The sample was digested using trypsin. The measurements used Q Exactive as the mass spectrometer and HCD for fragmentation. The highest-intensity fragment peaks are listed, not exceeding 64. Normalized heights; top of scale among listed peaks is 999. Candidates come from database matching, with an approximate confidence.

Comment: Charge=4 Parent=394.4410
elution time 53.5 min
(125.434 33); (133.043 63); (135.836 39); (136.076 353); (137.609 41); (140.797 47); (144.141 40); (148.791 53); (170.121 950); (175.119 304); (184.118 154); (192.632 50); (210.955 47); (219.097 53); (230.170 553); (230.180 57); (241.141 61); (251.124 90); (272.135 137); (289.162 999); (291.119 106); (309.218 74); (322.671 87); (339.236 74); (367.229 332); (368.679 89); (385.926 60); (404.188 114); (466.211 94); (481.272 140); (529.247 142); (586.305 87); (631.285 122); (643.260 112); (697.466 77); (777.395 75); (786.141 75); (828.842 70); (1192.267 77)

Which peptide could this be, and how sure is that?
[+229.1629]-HNYC[+57.0215]RNPDNR
Estimated confidence: near certain, 99%

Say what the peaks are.
133.04	Imm-C(cam)
136.08	Imm-Y
175.12	y1
184.12	b1++
230.17	tag ion
241.14	b2++
251.12	y4++
272.14	y2-NH3
289.16	y2
322.67	b3++
339.24	a1
367.23	b1
404.19	y3
466.21	y7++
481.27	b2
529.25	b6-NH3++

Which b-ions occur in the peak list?
b1, b2 and b3.